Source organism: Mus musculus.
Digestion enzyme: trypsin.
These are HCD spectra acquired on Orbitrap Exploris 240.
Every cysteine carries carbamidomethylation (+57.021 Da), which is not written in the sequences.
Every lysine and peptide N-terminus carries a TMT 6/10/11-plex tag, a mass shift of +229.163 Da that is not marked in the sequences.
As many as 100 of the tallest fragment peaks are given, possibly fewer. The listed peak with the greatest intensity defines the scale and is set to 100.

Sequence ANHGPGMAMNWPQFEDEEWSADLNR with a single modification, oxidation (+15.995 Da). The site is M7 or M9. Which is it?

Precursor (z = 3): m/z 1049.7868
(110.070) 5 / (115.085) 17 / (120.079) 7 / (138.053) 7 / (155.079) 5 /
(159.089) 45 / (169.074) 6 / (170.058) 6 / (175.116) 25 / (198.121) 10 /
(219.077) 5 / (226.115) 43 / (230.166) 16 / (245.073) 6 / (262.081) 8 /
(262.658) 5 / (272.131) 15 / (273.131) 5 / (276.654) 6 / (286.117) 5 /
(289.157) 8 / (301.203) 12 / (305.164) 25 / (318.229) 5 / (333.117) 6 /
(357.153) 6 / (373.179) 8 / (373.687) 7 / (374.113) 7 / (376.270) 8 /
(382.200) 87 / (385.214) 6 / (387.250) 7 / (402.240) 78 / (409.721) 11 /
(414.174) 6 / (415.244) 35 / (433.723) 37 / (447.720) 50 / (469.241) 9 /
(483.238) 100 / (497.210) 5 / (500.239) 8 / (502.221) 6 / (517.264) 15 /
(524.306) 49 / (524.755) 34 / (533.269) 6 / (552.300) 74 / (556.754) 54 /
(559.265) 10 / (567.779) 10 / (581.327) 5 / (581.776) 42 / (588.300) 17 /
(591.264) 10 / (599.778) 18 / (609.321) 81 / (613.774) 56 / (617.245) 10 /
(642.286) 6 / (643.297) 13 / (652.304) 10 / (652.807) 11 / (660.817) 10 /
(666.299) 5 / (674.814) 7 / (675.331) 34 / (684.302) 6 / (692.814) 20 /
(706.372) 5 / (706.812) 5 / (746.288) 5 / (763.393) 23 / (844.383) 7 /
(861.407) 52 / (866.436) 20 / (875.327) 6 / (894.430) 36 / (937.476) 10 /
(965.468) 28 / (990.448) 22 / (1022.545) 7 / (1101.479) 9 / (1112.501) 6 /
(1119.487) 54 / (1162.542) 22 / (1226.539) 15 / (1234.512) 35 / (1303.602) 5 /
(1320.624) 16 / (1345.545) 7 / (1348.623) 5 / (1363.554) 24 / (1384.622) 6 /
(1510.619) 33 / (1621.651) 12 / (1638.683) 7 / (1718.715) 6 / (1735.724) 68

For b7++ at 447.720, b8++ at 483.238 and b7 at 894.430, M9 gives a match and placement on M7 gives none. The modification sits at M9, so the peptide is ANHGPGMAM(ox)NWPQFEDEEWSADLNR.

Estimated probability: 0.99
Fragment ions: 175.12 y1 | 289.16 y2 | 402.24 y3 | 517.26 y4 | 588.30 y5 | 675.33 y6 | 861.41 y7 | 990.45 y8 | 1119.49 y9 | 1234.51 y10 | 1363.55 y11 | 1510.62 y12 | 1638.68 y13 | 1735.72 y14 | 301.20 b1 | 415.24 b2 | 552.30 b3 | 276.65 b3++ | 609.32 b4 | 305.16 b4++ | 706.37 b5 | 763.39 b6 | 382.20 b6++ | 894.43 b7 | 447.72 b7++ | 965.47 b8 | 483.24 b8++ | 1112.50 b9 | 556.75 b9++ | 1226.54 b10 | 613.77 b10++ | 706.81 b11++ | 272.13 y2-NH3 | 385.21 y3-NH3 | 500.24 y4-NH3 | 844.38 y7-NH3 | 1101.48 y9-H2O | 1345.55 y11-H2O | 1621.65 y13-NH3 | 1718.72 y14-NH3 | 373.69 b6-NH3++ | 1162.54 b10-CH4SO | 1348.62 b11-CH4SO | 387.25 a2 | 524.31 a3 | 581.33 a4 | 866.44 a7 | 937.48 a8 | 155.08 int(GP) | 198.12 int(PQ-CO) | 219.08 int(AM(ox)) | 226.12 int(PQ) | 245.07 int(ED) | 262.08 int(M(ox)N) | 286.12 int(PGM) | 333.12 int(AM(ox)N) | 357.15 int(PGMA) | 373.18 int(PQF) | 374.11 int(EDE) | 502.22 int(PQFE) | 617.25 int(PQFED) | 746.29 int(PQFEDE) | 110.07 immonium H | 120.08 immonium F | 159.09 immonium W | 230.17 whole tag